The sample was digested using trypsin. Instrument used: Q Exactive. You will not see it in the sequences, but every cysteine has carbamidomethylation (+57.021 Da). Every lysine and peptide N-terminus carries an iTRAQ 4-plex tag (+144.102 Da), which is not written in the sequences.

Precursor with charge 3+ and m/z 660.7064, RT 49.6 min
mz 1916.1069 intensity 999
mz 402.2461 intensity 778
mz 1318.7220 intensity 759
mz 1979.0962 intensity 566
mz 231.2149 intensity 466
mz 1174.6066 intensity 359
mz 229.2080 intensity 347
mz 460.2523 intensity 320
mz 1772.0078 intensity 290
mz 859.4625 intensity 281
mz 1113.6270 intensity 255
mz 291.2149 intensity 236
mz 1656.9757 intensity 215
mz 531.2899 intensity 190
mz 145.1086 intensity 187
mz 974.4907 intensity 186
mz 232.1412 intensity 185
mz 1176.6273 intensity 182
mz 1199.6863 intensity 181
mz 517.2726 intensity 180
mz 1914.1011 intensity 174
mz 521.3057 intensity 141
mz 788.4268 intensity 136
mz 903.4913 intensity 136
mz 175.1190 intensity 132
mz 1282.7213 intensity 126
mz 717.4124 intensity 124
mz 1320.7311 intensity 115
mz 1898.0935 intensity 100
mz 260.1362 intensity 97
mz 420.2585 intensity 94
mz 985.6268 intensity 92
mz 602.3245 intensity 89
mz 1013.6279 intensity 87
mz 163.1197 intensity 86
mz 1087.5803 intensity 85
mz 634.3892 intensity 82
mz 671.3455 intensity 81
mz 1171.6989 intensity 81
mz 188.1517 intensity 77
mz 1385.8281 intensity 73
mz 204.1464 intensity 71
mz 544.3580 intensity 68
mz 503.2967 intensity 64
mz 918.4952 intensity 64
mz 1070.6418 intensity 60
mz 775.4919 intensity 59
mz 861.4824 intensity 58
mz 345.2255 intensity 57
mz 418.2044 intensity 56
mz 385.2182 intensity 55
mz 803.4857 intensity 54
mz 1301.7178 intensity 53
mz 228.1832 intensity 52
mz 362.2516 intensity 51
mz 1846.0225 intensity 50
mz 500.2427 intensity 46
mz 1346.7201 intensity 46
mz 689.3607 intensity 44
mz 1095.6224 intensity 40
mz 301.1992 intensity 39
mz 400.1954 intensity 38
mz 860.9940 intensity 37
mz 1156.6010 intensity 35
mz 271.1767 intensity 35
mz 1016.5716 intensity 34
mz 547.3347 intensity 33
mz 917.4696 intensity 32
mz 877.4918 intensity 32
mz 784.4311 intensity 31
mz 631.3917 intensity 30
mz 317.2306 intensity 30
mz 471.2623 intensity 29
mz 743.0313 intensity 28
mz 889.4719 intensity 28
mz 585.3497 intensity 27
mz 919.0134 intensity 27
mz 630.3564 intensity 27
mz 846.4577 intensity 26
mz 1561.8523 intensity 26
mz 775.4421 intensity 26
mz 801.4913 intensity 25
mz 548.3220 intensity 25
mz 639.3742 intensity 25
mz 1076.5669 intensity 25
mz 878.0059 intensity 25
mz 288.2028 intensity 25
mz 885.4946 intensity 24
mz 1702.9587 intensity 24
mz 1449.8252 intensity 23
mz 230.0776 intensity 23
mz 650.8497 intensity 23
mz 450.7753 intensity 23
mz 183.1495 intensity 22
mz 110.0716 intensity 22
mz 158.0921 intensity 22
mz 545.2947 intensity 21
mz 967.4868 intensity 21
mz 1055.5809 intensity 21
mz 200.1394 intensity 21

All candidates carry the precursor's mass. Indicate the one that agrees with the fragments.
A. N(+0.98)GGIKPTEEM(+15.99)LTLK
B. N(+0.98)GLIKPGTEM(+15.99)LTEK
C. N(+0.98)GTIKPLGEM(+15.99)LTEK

The answer is C.

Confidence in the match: 99%
Fragment assignments: 145.1086 is cleaved tag, 232.1412 is a1, 260.1362 is b1, 291.2149 is y1, 400.1954 is b3-H2O, 402.2461 is b5²⁺, 418.2044 is b3, 420.2585 is y2, 450.7753 is b6²⁺, 503.2967 is y3-H2O, 521.3057 is y3, 531.2899 is b4, 544.3580 is int GTIK, 634.3892 is y4, 639.3742 is precursor-CH4SO³⁺, 775.4919 is a5, 803.4857 is b5, 860.9940 is y13²⁺, 903.4913 is y7-CH4SO, 967.4868 is y7, 985.6268 is a7, 1013.6279 is b7, 1016.5716 is y8-CH4SO, 1070.6418 is b8, 1113.6270 is y9-CH4SO, 1171.6989 is a9, 1199.6863 is b9, 1282.7213 is b10-CH4SO, 1318.7220 is a10, 1346.7201 is b10, 1385.8281 is y10-CH4SO, 1449.8252 is y10, 1656.9757 is y13-CH4SO, 1702.9587 is y13-H2O